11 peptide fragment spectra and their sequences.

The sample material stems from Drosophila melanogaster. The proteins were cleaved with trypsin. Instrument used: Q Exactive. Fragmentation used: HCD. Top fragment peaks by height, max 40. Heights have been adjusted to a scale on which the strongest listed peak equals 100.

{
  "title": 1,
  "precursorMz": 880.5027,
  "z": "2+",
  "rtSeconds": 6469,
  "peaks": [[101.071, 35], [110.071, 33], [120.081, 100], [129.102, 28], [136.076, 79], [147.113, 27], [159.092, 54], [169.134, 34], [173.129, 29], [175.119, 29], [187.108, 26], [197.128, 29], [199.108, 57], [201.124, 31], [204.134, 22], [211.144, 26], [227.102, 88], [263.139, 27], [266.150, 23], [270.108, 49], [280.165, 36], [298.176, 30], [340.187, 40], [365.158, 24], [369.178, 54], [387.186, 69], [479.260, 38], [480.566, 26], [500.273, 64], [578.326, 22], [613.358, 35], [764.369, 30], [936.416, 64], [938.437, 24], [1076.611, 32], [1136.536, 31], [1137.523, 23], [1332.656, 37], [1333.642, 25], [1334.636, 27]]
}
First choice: (+42.01)-ASSVILAGLSVAAVGFAGK
Match confidence: strong
Labelled peaks:
ion	m/z
F immonium	120.081
y1-H2O	129.102
y1	147.113
y2-NH3	187.108
y2	204.134
b3-H2O	270.108
b4-H2O	369.178
b4	387.186
y5	479.260
b5	500.273
y6	578.326
b6	613.358
y12	1076.611

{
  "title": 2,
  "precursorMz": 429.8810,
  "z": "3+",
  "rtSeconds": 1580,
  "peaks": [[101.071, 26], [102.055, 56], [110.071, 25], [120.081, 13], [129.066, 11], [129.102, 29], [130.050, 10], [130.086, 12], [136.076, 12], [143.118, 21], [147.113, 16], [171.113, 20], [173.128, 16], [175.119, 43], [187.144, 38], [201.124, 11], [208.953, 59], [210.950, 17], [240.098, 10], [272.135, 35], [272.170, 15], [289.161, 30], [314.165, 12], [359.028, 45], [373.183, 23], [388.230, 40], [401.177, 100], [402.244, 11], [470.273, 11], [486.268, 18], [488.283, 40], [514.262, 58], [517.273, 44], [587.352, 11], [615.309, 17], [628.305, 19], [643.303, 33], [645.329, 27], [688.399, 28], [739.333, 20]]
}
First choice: RDEIEQEVNR
Match confidence: very strong
Labelled peaks:
ion	m/z
Q immonium	101.071
E immonium	102.055
y1	175.119
b2	272.135
y2	289.161
y5-H2O^2+	314.165
a3	373.183
y3	388.230
b3	401.177
a4	486.268
b4	514.262
y4	517.273
a5	615.309
y5-NH3	628.305
b5	643.303
y5	645.329

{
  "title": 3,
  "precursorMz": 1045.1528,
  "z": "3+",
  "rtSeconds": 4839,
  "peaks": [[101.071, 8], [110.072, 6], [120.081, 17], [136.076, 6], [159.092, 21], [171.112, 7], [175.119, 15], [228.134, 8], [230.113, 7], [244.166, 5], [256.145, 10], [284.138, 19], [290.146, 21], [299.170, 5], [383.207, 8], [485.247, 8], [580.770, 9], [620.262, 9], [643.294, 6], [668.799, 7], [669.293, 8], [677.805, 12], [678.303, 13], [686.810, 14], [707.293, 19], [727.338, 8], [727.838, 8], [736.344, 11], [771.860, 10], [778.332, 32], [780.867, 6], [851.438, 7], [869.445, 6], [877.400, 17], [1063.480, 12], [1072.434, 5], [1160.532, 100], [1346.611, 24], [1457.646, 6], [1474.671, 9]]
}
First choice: QTFADSSHAGSITSVAVQWPWVASGGTDDR
Match confidence: strong
Labelled peaks:
ion	m/z
a1	101.071
H immonium	110.072
F immonium	120.081
W immonium	159.092
VA internal	171.112
y1	175.119
VQ internal	228.134
b2	230.113
WP-CO internal	256.145
WP internal	284.138
y2	290.146
AVQ internal	299.170
PWV internal	383.207
AVQW internal	485.247
y11^2+	580.770
y6	620.262
b13-H2O^2+	643.294
b14-H2O^2+	686.810
y7	707.293
b15-H2O^2+	736.344
b16-H2O^2+	771.860
y8	778.332
b16^2+	780.867
y9	877.400
y10	1063.480
b11-NH3	1072.434
y11	1160.532
y12	1346.611
y13-NH3	1457.646
y13	1474.671

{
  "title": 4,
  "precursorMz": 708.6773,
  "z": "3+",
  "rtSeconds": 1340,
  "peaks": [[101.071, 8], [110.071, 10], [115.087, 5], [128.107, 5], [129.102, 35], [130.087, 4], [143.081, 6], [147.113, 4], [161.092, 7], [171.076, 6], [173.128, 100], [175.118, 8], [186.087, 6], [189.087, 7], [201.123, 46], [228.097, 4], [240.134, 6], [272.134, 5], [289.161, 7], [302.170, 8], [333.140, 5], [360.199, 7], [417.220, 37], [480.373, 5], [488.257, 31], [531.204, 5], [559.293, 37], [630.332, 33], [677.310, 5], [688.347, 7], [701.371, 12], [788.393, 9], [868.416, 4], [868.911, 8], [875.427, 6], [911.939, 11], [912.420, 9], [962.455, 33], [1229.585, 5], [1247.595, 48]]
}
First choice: TVTSGSSEKPSTSSSAAAAGAGGR
Match confidence: very strong
Labelled peaks:
ion	m/z
AA-CO internal	115.087
AA internal	143.081
TS-CO internal	161.092
TS-H2O internal	171.076
a2	173.128
y1	175.118
GAG internal	186.087
TS internal	189.087
b2	201.123
y3-NH3	272.134
y3	289.161
b3	302.170
TSGS internal	333.140
y4	360.199
y5	417.220
y6	488.257
y7	559.293
y8	630.332
y16^2+	688.347
y9	701.371
y10	788.393
y20^2+	868.416
y20^2+ iso1	868.911
y11	875.427
y21^2+	911.939
y12	962.455
y15-H2O	1229.585
y15	1247.595

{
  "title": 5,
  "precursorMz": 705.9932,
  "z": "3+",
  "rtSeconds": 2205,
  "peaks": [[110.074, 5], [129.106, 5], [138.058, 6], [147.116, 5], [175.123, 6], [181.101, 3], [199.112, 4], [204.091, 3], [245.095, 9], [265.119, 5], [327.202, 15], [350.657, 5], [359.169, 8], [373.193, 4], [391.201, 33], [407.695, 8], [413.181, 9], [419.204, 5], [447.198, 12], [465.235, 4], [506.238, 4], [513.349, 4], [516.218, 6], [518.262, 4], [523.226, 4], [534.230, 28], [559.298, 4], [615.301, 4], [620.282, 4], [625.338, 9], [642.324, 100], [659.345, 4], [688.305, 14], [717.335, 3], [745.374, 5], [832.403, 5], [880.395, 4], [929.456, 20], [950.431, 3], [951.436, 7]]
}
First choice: ANEHAPPPPEM(+15.99)PSWQQQR
Match confidence: strong
Labelled peaks:
ion	m/z
b7-NH3^2+	350.657
b7^2+	359.169
y5^2+	373.193
b8^2+	407.695
y7^2+	465.235
b5	523.226
y4	559.298
b6	620.282
b7	717.335
y5	745.374
y6	832.403
y7	929.456

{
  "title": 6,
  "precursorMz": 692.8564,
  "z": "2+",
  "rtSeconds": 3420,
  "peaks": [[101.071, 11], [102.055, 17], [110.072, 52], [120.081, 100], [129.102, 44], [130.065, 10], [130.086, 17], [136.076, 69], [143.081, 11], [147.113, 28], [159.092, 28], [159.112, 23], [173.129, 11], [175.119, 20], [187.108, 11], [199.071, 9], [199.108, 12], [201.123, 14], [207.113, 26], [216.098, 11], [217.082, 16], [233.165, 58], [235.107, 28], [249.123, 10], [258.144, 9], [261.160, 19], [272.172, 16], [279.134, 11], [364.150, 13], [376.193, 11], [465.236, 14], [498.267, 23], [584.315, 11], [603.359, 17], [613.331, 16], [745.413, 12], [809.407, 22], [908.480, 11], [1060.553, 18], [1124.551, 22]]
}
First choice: IFSEVSM(+15.99)SLVEK
Match confidence: strong
Labelled peaks:
ion	m/z
E immonium	102.055
F immonium	120.081
y1-H2O	129.102
y1-NH3	130.086
y1	147.113
a2	233.165
y2-H2O	258.144
b2	261.160
FSE internal	364.150
y7-CH4SO	745.413
y7	809.407
y8	908.480
y10-CH4SO	1060.553
y10	1124.551

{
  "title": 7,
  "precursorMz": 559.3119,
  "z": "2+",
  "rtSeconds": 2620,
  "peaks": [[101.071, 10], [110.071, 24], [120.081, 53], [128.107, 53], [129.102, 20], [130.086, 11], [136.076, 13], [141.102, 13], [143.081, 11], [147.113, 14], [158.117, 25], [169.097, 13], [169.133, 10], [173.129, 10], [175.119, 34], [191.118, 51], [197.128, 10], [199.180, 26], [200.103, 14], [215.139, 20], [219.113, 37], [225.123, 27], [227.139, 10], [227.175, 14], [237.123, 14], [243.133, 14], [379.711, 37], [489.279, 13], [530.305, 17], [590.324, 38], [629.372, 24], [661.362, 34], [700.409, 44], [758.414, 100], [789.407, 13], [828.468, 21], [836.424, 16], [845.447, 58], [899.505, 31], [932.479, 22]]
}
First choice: AFAQAVNLQR
Match confidence: very strong
Labelled peaks:
ion	m/z
Q immonium	101.071
F immonium	120.081
y1	175.119
a2	191.118
b2	219.113
y4	530.305
y5	629.372
y6	700.409
y7	828.468
y8	899.505

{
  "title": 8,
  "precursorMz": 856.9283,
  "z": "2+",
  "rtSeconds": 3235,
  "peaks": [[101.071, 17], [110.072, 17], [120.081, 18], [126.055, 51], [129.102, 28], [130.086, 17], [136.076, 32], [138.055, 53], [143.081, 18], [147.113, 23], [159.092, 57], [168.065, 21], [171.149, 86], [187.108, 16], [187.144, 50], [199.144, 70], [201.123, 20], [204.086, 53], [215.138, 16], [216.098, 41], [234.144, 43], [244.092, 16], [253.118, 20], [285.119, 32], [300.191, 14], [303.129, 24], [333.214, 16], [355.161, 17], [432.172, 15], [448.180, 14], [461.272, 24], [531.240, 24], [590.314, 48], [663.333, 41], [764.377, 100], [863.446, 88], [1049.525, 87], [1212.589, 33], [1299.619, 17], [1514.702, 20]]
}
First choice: VVTNSYWVTSDQVSK
Match confidence: very strong
Labelled peaks:
ion	m/z
Q immonium	101.071
y1-H2O	129.102
y1-NH3	130.086
Y immonium	136.076
y1	147.113
W immonium	159.092
a2	171.149
VS internal	187.108
b2	199.144
VT internal	201.123
TN internal	216.098
y2	234.144
DQ internal	244.092
TNS-H2O internal	285.119
b3	300.191
TNS internal	303.129
y3	333.214
TSDQ internal	432.172
y4	461.272
y6	663.333
y7	764.377
y8	863.446
y9	1049.525
y10	1212.589
y11	1299.619
y13	1514.702

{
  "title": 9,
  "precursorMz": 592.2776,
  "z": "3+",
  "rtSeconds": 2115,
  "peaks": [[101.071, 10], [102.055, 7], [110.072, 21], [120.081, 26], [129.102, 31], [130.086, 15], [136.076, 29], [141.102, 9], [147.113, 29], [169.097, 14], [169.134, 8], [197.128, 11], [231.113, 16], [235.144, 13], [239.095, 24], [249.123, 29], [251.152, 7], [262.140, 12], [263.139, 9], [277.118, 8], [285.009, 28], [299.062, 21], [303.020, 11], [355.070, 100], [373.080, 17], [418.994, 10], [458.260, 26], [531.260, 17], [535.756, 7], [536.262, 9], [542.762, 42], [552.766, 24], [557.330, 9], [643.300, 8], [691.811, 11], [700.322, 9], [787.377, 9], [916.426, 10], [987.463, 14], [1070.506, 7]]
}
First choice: EFVNSQGLNHEQNMK
Match confidence: strong
Labelled peaks:
ion	m/z
Q immonium	101.071
a1	102.055
H immonium	110.072
F immonium	120.081
y1-H2O	129.102
y1-NH3	130.086
y1	147.113
a2	249.123
b2	277.118
y9^2+	535.756
y9^2+ iso1	536.262
y11^2+	643.300
y12-NH3^2+	691.811
y12^2+	700.322
y9	1070.506

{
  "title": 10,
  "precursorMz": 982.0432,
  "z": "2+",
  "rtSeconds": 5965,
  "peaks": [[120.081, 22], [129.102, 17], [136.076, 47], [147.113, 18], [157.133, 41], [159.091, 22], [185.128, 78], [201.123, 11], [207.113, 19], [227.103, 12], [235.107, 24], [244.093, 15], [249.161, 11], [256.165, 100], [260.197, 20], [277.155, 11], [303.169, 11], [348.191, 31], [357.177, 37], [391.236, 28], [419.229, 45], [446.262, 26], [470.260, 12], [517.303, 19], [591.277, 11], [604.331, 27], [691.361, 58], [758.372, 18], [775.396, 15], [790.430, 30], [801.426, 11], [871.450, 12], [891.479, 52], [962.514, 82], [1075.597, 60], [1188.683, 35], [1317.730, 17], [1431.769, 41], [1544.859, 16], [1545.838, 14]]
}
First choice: AIAYLNELLATVSSAGEIK
Match confidence: very strong
Labelled peaks:
ion	m/z
y1-H2O	129.102
Y immonium	136.076
y1	147.113
a2	157.133
b2	185.128
TV internal	201.123
AY-CO internal	207.113
AY internal	235.107
NE internal	244.093
YL-CO internal	249.161
b3	256.165
y2	260.197
YL internal	277.155
IAY internal	348.191
LNE internal	357.177
a4	391.236
b4	419.229
y4	446.262
LNEL internal	470.260
y5	517.303
y6	604.331
y7	691.361
b7-NH3	758.372
b7	775.396
y8	790.430
b8-NH3	871.450
y9	891.479
y10	962.514
y11	1075.597
y12	1188.683
y13	1317.730
y14	1431.769
y15	1544.859

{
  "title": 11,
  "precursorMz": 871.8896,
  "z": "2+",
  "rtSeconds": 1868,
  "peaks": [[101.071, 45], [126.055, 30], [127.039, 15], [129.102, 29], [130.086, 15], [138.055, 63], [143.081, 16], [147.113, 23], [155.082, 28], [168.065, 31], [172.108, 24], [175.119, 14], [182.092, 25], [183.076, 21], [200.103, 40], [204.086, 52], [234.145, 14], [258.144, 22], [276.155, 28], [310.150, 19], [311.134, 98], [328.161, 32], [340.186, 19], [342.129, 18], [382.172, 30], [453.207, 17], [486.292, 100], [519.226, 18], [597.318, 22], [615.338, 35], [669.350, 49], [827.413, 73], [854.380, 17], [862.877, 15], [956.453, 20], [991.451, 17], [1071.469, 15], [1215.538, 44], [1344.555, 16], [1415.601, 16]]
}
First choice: QAQAEGSDEPDEPIEK
Match confidence: very strong
Labelled peaks:
ion	m/z
a1	101.071
y1-H2O	129.102
y1-NH3	130.086
y1	147.113
a2	172.108
b2-H2O	182.092
b2-NH3	183.076
b2	200.103
y2-H2O	258.144
y2	276.155
b3-H2O	310.150
b3-NH3	311.134
b3	328.161
EPI internal	340.186
DEP internal	342.129
b4-NH3	382.172
y4	486.292
y5-H2O	597.318
y5	615.338
y7	827.413
prec-H2O^2+	862.877
y8	956.453
y9	1071.469
y11	1215.538
y13	1415.601